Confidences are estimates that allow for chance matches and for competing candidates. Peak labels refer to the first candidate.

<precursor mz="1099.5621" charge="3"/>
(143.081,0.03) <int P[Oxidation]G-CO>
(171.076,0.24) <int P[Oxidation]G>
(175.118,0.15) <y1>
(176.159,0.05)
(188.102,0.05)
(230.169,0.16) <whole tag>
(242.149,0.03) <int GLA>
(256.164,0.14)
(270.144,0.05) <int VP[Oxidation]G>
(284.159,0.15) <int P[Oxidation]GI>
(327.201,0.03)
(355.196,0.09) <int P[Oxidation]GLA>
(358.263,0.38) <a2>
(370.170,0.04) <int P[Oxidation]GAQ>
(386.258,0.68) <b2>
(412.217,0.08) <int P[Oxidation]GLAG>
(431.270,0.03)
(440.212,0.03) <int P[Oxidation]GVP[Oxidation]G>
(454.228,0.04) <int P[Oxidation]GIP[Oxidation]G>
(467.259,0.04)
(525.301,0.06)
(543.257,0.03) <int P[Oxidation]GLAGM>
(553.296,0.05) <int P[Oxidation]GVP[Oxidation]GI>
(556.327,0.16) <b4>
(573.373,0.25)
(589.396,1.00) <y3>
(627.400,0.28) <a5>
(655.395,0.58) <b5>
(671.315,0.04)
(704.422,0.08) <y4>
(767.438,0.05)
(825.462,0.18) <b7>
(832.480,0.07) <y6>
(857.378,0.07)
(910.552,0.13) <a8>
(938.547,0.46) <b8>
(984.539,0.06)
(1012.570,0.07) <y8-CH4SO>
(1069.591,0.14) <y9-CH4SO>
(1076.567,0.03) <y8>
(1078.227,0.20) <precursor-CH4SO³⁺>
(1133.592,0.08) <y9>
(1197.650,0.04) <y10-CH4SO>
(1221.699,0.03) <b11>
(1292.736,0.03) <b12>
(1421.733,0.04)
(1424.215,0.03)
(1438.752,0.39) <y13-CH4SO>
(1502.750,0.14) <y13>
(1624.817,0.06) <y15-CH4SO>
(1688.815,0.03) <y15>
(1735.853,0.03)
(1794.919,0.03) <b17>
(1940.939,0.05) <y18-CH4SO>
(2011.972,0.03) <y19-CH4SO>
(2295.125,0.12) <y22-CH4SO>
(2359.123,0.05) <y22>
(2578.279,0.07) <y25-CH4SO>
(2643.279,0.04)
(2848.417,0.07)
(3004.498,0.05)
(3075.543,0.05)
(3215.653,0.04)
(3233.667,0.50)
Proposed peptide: [TMT6plex]-GVP[Oxidation]GVP[Oxidation]GIP[Oxidation]GLAGMQGEP[Oxidation]GAQGPM[Oxidation]GADGK[TMT6plex]R
Match confidence: tentative, 50%
Next best: [TMT6plex]-GVP[Oxidation]GVP[Oxidation]GIP[Oxidation]GLAGMQGEP[Oxidation]GAQGP[Oxidation]MGADGK[TMT6plex]R (speculative, 20%)
Observed mass: 3295.664 Da

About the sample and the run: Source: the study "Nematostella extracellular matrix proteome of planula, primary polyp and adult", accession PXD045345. The sample derives from Nematostella vectensis. Sample details: material: decellularized mesoglea (extracellular matrix). Enzymatic digestion was performed using trypsin. Acquisition was done on Q Exactive.